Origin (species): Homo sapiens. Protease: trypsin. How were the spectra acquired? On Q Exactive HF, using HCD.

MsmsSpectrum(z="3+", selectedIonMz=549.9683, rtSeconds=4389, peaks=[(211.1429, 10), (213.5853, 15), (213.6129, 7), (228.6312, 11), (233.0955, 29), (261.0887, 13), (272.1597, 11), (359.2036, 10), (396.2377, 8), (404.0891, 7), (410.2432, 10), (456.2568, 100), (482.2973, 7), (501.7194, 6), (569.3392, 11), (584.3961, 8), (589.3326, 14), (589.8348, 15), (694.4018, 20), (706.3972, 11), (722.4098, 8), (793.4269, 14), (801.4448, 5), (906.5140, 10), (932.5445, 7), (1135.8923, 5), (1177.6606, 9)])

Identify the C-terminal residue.
Arginine, written R.

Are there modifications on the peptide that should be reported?
Yes, specifically acetylation on K6.

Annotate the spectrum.
359.2036	y3
456.2568	y4
228.6312	y4^2
569.3392	y5
706.3972	y6
793.4269	y7
906.5140	y8
1177.6606	y10
589.3326	y10^2
694.4018	y12^2
261.0887	b2
233.0955	a2
211.1429	int(PI)
272.1597	int(TK[+42.0106])
482.2973	int(PITK[+42.0106])
589.8348	y10^2 M+1

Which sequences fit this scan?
{"MEPITK[+42.0106]ISHIPPSR": "99%"}